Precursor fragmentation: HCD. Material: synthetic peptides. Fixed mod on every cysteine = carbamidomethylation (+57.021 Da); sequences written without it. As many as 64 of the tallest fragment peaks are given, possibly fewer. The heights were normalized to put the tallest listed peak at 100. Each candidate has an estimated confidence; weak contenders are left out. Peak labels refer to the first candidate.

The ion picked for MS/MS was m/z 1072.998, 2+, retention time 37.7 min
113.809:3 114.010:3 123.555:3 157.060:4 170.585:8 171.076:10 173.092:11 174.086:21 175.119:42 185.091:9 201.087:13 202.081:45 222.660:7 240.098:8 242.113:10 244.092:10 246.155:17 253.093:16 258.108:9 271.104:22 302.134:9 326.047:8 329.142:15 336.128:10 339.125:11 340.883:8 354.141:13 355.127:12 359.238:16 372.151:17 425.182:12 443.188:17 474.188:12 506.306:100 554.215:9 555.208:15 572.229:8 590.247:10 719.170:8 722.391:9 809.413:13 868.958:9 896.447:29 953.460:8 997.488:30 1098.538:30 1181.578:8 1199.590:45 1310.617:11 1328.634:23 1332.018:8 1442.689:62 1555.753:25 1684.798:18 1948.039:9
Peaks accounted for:
173.092 int TA
174.086 a2
175.119 y1
201.087 int AE
202.081 b2
244.092 int NE
246.155 y2
271.104 b3-18
302.134 int TAE
359.238 y3
372.151 b4-18
443.188 b5-18
506.306 y4
572.229 b6-18
590.247 b6
722.391 y6
809.413 y7
896.447 y8
997.488 y9
1098.538 y10
1181.578 y11-18
1199.590 y11
1310.617 y12-18
1328.634 y12
1442.689 y13
1555.753 y14
1684.798 y15
Rank 1: NSSTAEINETTTSSTDFLAR
Confidence: firm, 99%
Modifications: none; Elemental formula: C87H141N25O38; Calculated mass: 2143.9869 Da; Matched intensity: 72%; Bond coverage: 15 of 19; Measured neutral mass: 2143.981 Da; Order not fixed by the main ion series: N1-S2, S3-A5, T15-D16